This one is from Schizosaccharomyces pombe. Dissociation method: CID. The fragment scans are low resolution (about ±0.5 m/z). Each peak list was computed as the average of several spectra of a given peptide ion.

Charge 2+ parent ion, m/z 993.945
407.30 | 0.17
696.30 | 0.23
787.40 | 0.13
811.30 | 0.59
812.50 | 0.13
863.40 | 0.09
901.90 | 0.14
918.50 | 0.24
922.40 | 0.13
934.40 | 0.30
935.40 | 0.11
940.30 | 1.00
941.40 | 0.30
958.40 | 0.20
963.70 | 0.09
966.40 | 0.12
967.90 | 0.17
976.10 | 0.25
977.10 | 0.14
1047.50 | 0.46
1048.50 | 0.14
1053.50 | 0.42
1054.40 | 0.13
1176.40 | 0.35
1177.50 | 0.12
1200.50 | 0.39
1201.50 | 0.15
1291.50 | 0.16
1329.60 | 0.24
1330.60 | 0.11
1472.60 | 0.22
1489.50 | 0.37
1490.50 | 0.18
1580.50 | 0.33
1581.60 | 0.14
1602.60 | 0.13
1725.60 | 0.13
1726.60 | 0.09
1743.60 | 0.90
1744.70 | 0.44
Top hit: ALAELC(+57.02)EFIEDC(+57.02)EYPK 99%
Calculated mass: 1985.8751 Da; Explained intensity: 88%; Stretches of unproven order: A3-E4, C12-E13, P15-K16
Interpreted peaks: 940.30: y7; 1743.60: b14; 811.30: y6; 1047.50: b9; 1744.70: b14 M+1; 1053.50: y8; 1200.50: y9; 1489.50: y11; 1176.40: b10; 1580.50: b13; 934.40: b8; 941.40: y7 M+1; 1329.60: y10; 696.30: y5; 1472.60: y11-17; 958.40: y15^2+; 1490.50: y11 M+1; 407.30: y3; 1291.50: b11; 1201.50: y9 M+1; 1581.60: b13 M+1; 901.90: y14^2+; 1048.50: b9 M+1; 922.40: y7-18; 1725.60: b14-18; 1602.60: y12; 787.40: b7; 1054.40: y8 M+1; 1177.50: b10 M+1; 1330.60: y10 M+1; 935.40: b8 M+1; 1726.60: b14-18 M+1